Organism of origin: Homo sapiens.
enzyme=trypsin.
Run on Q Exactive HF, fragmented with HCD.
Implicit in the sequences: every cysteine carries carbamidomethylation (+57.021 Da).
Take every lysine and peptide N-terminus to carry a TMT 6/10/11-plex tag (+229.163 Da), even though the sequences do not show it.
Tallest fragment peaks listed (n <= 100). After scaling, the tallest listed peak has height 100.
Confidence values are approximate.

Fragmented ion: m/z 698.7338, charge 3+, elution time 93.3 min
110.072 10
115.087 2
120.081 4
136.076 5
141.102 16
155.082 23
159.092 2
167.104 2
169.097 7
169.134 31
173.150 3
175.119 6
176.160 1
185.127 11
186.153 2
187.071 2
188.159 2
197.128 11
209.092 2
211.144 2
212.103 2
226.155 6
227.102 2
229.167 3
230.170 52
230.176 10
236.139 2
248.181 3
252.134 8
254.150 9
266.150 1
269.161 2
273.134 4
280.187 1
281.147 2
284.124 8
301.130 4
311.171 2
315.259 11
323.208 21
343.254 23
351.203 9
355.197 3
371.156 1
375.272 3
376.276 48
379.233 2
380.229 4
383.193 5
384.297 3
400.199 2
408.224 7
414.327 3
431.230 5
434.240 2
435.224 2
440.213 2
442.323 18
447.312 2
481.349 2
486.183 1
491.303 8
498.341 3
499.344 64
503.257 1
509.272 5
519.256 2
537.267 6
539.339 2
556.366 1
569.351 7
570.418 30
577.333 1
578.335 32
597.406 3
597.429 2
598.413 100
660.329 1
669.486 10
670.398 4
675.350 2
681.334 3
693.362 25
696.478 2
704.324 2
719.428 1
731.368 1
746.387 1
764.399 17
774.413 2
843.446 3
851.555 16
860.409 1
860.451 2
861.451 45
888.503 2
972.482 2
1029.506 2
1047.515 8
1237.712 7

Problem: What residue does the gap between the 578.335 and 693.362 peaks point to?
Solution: Delta = 115.027; match: aspartate (D) (residue mass 115.027).

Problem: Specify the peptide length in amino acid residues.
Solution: 17 residues in total.

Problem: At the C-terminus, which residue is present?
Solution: Lysine, symbol K.

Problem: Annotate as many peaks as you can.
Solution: y1 +K = 376.276, y2 +D = 491.303, y3 +S = 578.335, y4 +D = 693.362, y5 +A = 764.399, y6 +P = 861.451, y6++ = 431.230, y8 +GE = 1047.515, b1 +L = 343.254, b2 +V = 442.323, b3 +G = 499.344, b4 +V = 598.413, b7 +VPG = 851.555, y4-H2O = 675.350, y5-H2O = 746.387, y6-H2O = 843.446, y7-H2O = 972.482, y8-H2O = 1029.506, a1 = 315.259, a2 = 414.327, a4 = 570.418, PA-CO internal = 141.102, PG internal = 155.082, PA internal = 169.097, VP-CO internal = 169.134, GE internal = 187.071, VP internal = 197.128, EP-H2O internal = 209.092, EP internal = 227.102, PGP internal = 252.134, VPG internal = 254.150, GEP internal = 284.124, GPVG internal = 311.171, VPGP internal = 351.203, PADS internal = 371.156, PVGE internal = 383.193, PGPVG internal = 408.224, PADSD internal = 486.183, PGPVGE internal = 537.267, cleaved tag = 230.170

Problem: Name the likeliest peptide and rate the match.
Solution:
#1 LVGVVPGPVGEPADSDK (confident, 99%)

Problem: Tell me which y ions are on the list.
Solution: y1, y2, y3, y4, y5, y6 and y8.